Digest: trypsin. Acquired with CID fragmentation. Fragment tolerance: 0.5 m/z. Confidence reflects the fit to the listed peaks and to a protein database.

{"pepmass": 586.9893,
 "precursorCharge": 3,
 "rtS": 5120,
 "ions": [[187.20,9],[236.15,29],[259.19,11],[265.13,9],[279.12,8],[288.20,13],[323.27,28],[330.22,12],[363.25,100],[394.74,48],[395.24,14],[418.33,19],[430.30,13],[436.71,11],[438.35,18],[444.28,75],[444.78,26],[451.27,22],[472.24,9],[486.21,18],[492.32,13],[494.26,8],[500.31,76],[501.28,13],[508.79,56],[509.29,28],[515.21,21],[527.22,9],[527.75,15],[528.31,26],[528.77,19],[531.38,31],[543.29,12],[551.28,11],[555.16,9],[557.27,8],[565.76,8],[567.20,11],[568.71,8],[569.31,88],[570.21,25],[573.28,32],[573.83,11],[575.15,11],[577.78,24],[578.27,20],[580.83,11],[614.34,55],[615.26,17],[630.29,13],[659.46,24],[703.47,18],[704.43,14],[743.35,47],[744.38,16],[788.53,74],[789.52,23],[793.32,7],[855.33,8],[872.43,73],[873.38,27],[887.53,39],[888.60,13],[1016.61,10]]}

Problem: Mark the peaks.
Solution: 500.31 is y_4, 444.28 is b_5 2+, 788.53 is b_4, 872.43 is y_7, 508.79 is b_6 2+, 614.34 is y_5, 394.74 is b_4 2+, 743.35 is y_6, 887.53 is b_5, 573.28 is b_7 2+, 531.38 is b_2, 873.38 is y_7 isotope, 659.46 is b_3, 789.52 is b_4 isotope, 418.33 is b_1, 486.21 is y_8 2+, 615.26 is y_5 isotope, 744.38 is y_6 isotope, 288.20 is y_2, 501.28 is y_4 isotope, 630.29 is b_8 2+, 888.60 is b_5 isotope, 436.71 is y_7 2+, 1016.61 is b_6, 793.32 is b_11 2+

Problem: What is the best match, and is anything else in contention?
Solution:
  (tmtpro)-IIQEVEENPDLR, probability 99%

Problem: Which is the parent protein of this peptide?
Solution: Major centromere autoantigen B (CENPB, P07199), residues 16 to 27.